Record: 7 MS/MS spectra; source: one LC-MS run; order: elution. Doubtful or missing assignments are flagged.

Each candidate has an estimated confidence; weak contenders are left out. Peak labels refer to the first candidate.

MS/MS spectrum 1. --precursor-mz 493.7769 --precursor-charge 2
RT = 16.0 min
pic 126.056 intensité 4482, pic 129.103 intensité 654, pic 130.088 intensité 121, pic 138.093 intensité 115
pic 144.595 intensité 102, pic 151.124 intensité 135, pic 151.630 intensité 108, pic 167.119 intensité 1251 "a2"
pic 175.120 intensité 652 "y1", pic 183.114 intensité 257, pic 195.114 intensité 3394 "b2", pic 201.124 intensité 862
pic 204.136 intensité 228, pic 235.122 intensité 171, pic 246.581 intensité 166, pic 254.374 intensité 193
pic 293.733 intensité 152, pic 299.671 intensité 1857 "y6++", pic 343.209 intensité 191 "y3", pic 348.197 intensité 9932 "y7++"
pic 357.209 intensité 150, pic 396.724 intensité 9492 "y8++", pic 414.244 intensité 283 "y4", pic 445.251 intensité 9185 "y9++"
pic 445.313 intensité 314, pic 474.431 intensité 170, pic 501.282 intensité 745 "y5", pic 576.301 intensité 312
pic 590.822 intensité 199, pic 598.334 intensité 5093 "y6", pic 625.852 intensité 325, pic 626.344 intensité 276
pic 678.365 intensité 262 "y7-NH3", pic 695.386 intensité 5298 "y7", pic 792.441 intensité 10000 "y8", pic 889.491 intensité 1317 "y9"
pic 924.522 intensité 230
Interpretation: PPPPPSAPAR (99%)

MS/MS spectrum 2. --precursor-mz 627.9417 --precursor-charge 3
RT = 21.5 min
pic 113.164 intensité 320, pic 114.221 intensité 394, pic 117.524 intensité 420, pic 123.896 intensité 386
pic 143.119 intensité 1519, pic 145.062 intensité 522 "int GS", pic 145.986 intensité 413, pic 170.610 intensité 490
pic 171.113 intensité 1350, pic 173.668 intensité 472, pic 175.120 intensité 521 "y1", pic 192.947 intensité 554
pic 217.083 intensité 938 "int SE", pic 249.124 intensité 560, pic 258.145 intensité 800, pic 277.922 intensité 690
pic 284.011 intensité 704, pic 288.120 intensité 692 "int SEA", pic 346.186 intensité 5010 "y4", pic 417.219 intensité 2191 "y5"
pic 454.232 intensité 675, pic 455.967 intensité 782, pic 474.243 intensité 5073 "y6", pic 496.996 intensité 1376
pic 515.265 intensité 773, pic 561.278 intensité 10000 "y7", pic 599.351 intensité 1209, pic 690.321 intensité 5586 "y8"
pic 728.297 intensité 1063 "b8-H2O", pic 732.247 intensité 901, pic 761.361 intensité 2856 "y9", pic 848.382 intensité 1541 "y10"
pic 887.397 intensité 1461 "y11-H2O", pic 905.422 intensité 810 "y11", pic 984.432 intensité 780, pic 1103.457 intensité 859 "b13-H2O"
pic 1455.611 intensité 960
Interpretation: LSEAC(cam)GGAGSSGSAESGAGGGR (90%)

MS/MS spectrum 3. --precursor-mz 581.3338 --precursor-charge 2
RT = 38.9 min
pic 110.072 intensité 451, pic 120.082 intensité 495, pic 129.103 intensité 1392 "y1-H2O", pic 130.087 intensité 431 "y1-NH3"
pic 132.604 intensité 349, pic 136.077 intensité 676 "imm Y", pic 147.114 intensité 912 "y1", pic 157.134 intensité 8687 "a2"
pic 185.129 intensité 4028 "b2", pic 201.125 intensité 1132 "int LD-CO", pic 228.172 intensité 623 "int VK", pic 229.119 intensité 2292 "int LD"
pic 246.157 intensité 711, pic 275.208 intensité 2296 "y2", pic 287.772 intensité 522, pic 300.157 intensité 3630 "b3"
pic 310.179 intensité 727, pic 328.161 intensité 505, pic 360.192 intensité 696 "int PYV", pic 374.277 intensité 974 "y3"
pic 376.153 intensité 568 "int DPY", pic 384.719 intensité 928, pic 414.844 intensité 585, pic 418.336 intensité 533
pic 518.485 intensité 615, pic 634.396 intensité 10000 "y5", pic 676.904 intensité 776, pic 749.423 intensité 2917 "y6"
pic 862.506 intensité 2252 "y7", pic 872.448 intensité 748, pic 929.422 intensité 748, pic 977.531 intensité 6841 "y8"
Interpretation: ALDLDPYVKK (99%)

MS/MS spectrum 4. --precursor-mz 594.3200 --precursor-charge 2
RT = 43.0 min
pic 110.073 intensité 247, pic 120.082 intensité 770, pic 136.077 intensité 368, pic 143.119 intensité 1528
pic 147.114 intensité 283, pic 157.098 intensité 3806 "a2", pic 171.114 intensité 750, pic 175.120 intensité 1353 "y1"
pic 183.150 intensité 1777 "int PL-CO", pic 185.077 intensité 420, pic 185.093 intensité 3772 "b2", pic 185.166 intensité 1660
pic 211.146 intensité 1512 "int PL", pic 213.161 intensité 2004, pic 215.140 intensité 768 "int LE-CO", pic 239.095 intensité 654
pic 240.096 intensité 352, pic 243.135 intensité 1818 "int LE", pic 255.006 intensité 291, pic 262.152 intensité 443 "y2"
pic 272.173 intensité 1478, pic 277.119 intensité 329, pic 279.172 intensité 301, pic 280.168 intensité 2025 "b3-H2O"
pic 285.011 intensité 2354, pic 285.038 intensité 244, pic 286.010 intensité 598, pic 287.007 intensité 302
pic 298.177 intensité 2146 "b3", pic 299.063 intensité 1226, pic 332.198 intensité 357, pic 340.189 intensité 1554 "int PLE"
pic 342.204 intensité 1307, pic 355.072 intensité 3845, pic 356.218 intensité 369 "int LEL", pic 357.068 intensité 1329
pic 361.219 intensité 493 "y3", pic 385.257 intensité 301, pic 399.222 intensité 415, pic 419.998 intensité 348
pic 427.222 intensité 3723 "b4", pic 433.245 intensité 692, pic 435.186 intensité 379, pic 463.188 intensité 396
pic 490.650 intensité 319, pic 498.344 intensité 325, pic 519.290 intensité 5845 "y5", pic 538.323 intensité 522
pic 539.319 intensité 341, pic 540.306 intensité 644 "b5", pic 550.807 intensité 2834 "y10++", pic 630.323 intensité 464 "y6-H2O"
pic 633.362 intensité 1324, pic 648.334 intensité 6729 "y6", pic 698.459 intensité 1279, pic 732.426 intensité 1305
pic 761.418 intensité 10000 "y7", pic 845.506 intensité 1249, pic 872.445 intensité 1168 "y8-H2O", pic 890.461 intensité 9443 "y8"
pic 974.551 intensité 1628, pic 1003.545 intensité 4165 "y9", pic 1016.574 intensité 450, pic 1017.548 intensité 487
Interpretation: SPLELEGTVSR (99%)

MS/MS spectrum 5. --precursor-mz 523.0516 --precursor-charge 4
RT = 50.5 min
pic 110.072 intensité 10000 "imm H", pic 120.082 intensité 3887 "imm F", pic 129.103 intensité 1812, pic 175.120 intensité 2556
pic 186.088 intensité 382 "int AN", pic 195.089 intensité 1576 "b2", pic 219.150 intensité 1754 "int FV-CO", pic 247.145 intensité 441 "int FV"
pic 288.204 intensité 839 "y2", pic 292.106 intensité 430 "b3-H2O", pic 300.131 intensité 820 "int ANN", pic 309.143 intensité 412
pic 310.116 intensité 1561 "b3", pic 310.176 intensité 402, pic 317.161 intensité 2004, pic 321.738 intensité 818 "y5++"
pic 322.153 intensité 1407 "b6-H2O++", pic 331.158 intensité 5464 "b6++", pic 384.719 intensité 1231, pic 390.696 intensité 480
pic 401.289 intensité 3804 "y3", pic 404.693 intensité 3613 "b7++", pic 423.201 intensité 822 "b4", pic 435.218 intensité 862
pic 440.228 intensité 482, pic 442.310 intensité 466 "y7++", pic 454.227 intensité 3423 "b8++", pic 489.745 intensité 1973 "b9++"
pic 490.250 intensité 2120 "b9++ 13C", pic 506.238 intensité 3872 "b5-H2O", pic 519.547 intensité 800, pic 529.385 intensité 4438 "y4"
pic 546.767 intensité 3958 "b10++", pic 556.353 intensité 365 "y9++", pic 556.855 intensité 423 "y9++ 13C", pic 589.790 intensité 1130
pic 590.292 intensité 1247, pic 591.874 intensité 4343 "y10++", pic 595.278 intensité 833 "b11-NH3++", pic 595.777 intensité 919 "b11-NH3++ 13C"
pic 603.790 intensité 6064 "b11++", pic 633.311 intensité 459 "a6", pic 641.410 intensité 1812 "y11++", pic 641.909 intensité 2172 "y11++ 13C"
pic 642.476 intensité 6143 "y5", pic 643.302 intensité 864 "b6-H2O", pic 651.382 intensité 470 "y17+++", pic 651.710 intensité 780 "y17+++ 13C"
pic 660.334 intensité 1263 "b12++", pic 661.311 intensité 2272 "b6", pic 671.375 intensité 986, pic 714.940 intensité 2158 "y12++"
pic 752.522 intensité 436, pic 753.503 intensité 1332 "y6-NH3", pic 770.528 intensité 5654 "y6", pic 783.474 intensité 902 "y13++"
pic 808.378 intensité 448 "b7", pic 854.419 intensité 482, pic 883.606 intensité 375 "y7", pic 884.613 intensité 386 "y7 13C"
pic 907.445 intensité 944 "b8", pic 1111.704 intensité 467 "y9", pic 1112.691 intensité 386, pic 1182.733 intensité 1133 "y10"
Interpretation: HGDLTHFVANNLQLKIRL (99%)

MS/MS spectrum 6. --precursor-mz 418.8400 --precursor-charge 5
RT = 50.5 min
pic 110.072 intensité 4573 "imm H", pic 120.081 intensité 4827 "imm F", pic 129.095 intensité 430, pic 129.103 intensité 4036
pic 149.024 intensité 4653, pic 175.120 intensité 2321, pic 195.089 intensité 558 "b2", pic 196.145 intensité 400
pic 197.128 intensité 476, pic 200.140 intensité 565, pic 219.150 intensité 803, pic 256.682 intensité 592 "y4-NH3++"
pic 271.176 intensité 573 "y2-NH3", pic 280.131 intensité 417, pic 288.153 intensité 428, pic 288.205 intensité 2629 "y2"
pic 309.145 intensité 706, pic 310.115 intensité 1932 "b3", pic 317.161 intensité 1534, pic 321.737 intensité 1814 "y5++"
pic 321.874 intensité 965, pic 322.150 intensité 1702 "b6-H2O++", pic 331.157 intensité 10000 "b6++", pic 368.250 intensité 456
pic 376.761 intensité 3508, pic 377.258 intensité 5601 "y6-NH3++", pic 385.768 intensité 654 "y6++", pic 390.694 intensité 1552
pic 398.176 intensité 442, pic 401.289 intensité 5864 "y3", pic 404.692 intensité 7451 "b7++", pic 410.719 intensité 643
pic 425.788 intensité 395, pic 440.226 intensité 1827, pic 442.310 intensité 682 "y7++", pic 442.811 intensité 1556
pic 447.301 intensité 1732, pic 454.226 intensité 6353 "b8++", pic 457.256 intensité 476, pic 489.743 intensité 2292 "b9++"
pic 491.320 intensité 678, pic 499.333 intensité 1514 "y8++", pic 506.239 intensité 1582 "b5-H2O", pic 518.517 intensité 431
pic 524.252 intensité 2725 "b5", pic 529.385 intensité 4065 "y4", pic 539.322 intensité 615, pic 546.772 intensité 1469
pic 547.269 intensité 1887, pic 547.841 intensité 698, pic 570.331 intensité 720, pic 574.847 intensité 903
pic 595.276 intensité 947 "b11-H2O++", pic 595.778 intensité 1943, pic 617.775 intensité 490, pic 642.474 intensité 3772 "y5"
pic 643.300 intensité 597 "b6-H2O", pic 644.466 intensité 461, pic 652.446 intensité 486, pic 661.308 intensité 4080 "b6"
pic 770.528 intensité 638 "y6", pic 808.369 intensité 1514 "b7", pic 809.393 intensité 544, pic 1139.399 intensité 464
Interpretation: HGDLTHFVAN(deam)NLQLKIRL (65%) or HGDLTHFVANNLQLKIRL at M+1 (30%) or HGDLTHFVANN(deam)LQLKIRL (5%)

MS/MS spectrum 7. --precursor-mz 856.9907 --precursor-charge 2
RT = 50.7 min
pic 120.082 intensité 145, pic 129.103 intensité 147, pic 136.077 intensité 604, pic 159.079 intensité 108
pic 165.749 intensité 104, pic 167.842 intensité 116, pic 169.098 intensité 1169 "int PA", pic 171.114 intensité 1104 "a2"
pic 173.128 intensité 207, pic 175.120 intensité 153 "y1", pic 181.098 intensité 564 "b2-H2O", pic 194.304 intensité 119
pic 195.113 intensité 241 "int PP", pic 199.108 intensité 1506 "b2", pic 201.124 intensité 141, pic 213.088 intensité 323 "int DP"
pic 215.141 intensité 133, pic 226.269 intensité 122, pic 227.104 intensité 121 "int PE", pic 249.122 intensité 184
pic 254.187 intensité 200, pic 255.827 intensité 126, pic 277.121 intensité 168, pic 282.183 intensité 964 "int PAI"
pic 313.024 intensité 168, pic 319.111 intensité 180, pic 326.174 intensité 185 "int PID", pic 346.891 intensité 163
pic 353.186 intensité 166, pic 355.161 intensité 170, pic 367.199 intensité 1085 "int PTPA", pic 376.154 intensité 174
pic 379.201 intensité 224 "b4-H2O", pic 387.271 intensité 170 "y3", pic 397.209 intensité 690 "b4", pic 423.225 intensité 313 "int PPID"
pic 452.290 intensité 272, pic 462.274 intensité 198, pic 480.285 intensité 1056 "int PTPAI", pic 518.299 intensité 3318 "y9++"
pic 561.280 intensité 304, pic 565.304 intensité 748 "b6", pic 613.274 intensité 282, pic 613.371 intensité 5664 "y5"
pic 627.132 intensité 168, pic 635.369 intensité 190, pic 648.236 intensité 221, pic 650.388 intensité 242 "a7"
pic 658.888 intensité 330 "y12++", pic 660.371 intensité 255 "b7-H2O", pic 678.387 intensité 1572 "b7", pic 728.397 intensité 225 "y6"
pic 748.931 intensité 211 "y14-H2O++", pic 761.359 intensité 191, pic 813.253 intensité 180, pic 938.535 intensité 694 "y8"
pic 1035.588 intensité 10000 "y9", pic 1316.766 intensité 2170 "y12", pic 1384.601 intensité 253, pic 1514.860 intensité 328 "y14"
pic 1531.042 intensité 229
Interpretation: PTPTPAIPPIDPEVLR (99%)

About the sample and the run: The sample derives from Homo sapiens. Fragmentation technique: HCD.